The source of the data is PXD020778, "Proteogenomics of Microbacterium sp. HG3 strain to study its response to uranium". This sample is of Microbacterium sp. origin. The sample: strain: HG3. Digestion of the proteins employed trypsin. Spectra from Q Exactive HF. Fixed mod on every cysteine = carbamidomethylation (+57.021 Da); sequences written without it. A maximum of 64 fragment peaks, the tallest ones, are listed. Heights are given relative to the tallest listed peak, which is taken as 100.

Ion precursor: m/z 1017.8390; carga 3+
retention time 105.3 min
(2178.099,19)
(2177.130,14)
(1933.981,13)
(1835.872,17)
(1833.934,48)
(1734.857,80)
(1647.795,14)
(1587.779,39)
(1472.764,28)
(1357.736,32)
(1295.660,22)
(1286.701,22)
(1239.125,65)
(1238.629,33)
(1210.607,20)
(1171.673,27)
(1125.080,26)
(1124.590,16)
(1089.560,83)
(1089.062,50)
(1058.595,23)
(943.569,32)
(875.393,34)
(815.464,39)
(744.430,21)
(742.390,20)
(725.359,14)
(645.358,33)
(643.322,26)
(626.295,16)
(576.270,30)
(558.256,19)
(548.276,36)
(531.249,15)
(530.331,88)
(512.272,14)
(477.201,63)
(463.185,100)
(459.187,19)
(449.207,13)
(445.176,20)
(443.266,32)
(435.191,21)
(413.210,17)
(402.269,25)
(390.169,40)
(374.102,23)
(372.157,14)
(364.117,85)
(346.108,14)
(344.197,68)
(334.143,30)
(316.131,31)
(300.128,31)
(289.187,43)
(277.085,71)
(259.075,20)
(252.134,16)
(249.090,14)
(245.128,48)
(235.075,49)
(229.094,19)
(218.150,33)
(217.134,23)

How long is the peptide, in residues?
30 residues in total.

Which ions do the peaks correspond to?
463.185	b4
530.331	y6
364.117	int SM(+15.99)E
1089.560	y21++ isotope
1734.857	y17
277.085	int M(+15.99)E
344.197	int PFV
1239.125	y25++ isotope
477.201	int SM(+15.99)EL
1089.062	y21++
235.075	int SM(+15.99)
1833.934	y18
245.128	int PF
289.187	y3
390.169	int M(+15.99)EL
815.464	y9
1587.779	y16
548.276	a5
875.393	b9
218.150	y2
645.358	y7
1238.629	y25++
443.266	int PFVV
943.569	y10
1357.736	y14
316.131	b3-H2O
300.128	int GGNA
334.143	b3
576.270	b5
1472.764	y15
1171.673	y12
402.269	y4
1058.595	y11
217.134	int PF-CO
1286.701	y13
744.430	y8
435.191	a4
259.075	int M(+15.99)E-H2O
445.176	b4-H2O
229.094	int GGN
558.256	b5-H2O
1124.590	y22++
2177.130	y21
372.157	int M(+15.99)EL-H2O
249.090	int M(+15.99)E-CO
346.108	int SM(+15.99)E-H2O
512.272	b5-CH4SO

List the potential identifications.
VSM(+15.99)ELGGNAPFVVFDDADLDKAVDGALAAK (prob. 0.99)

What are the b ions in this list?
b3, b4, b5 and b9.

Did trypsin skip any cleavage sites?
Uncut after K21; total 1.

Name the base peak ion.
What appears at m/z 463.185 is b4, namely the first 4 residues (VSME), charge 1+.